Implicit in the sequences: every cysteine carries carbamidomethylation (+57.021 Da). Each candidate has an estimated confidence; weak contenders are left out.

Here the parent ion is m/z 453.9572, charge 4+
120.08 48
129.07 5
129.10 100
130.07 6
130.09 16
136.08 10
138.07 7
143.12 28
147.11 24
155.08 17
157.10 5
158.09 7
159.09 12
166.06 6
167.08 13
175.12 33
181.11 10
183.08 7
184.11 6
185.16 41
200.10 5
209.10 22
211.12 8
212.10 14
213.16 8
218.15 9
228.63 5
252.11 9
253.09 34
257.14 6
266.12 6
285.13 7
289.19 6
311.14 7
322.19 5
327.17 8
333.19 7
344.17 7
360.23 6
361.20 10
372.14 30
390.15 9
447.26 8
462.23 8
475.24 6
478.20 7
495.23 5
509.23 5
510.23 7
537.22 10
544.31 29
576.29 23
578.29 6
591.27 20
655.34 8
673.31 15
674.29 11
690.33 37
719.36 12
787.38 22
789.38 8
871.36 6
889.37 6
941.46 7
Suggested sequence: HDHFHNTHPNTNWR
Estimated probability: 99%
Molecular formula: C79H105N29O22 | Error: +0.4 ppm | Explained intensity: 37% | Bond coverage: 11 of 13 | Order not fixed by the main ion series: H1-D2, N6-T7
Annotated peaks:
- 175.12: y1+
- 361.20: y2+
- 475.24: y3+
- 576.29: y4+
- 690.33: y5+
- 787.38: y6+
- 253.09: b2+
- 390.15: b3+
- 537.22: b4+
- 674.29: b5+
- 889.37: b7+
- 158.09: y1-NH3+
- 344.17: y2-NH3+
- 673.31: y5-NH3+
- 372.14: b3-H2O+
- 871.36: b7-H2O+
- 509.23: a4+
- 120.08: F immonium
- 159.09: W immonium
Another precursor seems to contribute: VIAHGPDQPSAAAK, 3+, precursor 454.58. Ions: y1+ 147.11, b2+ 213.16, y2+ 218.15, y3+ 289.19, y4+ 360.23, y5+ 447.26, y6+ 544.31, y10+ 941.46

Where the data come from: Enzymatic digestion was performed using trypsin. Instrument = Q Exactive HF; fragmentation = HCD.